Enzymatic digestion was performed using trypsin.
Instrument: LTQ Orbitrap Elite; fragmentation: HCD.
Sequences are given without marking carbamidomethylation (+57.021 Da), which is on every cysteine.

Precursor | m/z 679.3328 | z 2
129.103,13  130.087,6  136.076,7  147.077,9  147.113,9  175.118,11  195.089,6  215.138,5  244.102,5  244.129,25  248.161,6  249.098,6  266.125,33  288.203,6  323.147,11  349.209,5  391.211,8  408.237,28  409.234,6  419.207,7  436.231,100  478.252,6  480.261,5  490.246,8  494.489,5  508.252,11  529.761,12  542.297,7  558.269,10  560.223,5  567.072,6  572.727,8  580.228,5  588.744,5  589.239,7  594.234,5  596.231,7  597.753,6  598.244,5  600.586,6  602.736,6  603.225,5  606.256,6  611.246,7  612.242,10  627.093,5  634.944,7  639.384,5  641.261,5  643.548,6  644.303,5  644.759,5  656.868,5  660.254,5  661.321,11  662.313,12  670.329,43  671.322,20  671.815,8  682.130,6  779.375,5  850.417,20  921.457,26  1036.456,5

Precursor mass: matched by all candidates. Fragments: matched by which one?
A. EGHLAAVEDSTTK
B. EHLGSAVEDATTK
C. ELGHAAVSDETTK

C, namely ELGHAAVSDETTK. Per candidate, the matched b and y ions number 7 for A, 4 for B and 10 for C.

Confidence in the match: near certain, 99%
What each peak is: 147.113 y1, 248.161 y2, 349.209 y3, 478.252 y4, 779.375 y7, 850.417 y8, 921.457 y9, 529.761 y10^2, 558.269 y11^2, 508.252 b5, 129.103 y1-H2O, 130.087 y1-NH3, 419.207 b4-H2O, 490.246 b5-H2O, 215.138 a2, 480.261 a5, 670.329 precursor-H2O^2, 266.125 internal GHA